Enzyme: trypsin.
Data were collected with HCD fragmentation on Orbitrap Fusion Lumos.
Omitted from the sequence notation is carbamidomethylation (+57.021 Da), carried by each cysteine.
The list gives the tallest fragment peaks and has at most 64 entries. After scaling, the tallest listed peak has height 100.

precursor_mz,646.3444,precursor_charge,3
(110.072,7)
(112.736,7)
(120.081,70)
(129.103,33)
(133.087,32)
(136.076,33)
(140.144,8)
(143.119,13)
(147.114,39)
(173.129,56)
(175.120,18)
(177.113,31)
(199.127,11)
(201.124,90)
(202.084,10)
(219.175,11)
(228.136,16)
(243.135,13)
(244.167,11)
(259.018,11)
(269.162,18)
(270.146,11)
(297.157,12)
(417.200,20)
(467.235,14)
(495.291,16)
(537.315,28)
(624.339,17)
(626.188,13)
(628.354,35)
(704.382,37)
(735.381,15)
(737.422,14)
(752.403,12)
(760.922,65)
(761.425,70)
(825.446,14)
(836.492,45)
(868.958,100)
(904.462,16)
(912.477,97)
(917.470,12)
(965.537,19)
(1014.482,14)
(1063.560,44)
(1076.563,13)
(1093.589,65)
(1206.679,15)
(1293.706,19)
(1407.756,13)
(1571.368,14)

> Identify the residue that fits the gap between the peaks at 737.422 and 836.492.
The two peaks differ by 99.070; this matches valine (V), residue mass 99.068.

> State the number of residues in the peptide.
Residue count: 17.

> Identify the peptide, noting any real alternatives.
LSSELNSLQEVLEGYKK - very likely

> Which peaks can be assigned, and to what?
y1-H2O: 129.103
immonium Y: 136.076
y1: 147.114
a2: 173.129
b2: 201.124
internal NS: 202.084
internal LN: 228.136
internal EL: 243.135
b3-H2O: 270.146
b4: 417.200
y4: 495.291
y5: 624.339
y12^2: 704.382
y6: 737.422
y13-NH3^2: 752.403
y13^2: 760.922
y13^2 M+1: 761.425
y14^2: 825.446
y7: 836.492
y15^2: 868.958
y16^2: 912.477
y8: 965.537
y9-NH3: 1076.563
y9: 1093.589
y10: 1206.679
y11: 1293.706
y12: 1407.756

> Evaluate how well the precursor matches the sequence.
m/z (calc) = 646.3457; error = -2.0 ppm.